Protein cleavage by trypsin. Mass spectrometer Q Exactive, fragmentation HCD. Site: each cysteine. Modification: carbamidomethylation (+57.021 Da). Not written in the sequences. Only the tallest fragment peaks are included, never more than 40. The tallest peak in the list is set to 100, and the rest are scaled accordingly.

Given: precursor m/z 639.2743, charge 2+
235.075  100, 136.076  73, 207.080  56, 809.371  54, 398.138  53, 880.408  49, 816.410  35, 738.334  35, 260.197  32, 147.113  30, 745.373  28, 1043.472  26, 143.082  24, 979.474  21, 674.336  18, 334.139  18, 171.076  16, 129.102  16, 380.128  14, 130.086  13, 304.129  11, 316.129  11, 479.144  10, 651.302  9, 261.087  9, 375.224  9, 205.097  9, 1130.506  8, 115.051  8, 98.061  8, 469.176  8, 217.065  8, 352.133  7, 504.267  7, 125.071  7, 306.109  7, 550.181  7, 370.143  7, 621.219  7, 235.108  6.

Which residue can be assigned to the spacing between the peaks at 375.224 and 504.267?
Here the gap is 129.043, a match for glutamate (E) with its residue mass of 129.043.

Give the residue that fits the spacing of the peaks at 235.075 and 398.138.
The distance between the peaks is 163.063, which fits the residue mass of tyrosine (Y), 163.063.

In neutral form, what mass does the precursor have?
The calculation (m/z − 1.00728) × 2 returns 1276.534 Da.

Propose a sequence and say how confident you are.
M[Oxidation]SYAASM[Oxidation]EDIK (99%)

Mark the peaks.
129.10 [y1-H2O], 130.09 [y1-NH3], 136.08 [Imm-Y], 143.08 [int(AA)], 147.11 [y1], 171.08 [b2-CH4SO], 207.08 [a2], 217.07 [b2-H2O], 235.08 [b2], 235.11 [int(YA)], 260.20 [y2], 306.11 [int(ASM[Oxidation])], 334.14 [b3-CH4SO], 370.14 [a3], 375.22 [y3], 380.13 [b3-H2O], 398.14 [b3], 469.18 [b4], 479.14 [int(SM[Oxidation]ED)], 504.27 [y4], 651.30 [y5], 674.34 [y6-CH4SO], 738.33 [y6], 745.37 [y7-CH4SO], 809.37 [y7], 816.41 [y8-CH4SO], 880.41 [y8], 979.47 [y9-CH4SO], 1043.47 [y9], 1130.51 [y10]

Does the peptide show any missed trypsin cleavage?
It has none.

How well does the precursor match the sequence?
The error is +2.0 ppm, given a calculated m/z of 639.2730.